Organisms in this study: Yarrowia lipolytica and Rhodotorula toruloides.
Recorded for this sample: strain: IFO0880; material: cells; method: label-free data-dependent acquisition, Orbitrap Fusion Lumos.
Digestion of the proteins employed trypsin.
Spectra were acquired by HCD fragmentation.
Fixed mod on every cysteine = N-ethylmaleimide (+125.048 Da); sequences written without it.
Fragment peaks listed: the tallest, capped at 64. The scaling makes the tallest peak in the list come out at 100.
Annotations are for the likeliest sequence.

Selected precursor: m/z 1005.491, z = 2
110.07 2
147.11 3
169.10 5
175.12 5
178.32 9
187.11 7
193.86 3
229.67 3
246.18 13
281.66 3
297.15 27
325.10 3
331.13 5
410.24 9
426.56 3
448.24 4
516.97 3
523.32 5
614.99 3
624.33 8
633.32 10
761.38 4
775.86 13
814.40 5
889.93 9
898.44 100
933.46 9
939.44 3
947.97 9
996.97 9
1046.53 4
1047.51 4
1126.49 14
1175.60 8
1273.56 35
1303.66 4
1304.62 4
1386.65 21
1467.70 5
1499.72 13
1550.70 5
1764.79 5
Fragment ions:
147.11 → y(1)
246.18 → y(2)
448.24 → y(4)
633.32 → y(6)
761.38 → y(7)
898.44 → y(8)
1126.49 → y(9)
1273.56 → y(10)
1386.65 → y(11)
1499.72 → y(12)
814.40 → y(13)++
947.97 → y(16)++
624.33 → b(6)
1764.79 → b(15)
889.93 → y(15)-NH3++
187.11 → a(2)
996.97 → parent-NH3++
169.10 → PA internal
297.15 → PAQ internal
331.13 → QSD internal
410.24 → PAQL internal
523.32 → PAQLL internal
110.07 → imm(H)
Peptide candidates:
- DVPAQLLFCHQGQSDVK	99%
PTMs: only the fixed ones
Molecular formula: C88H136N24O28S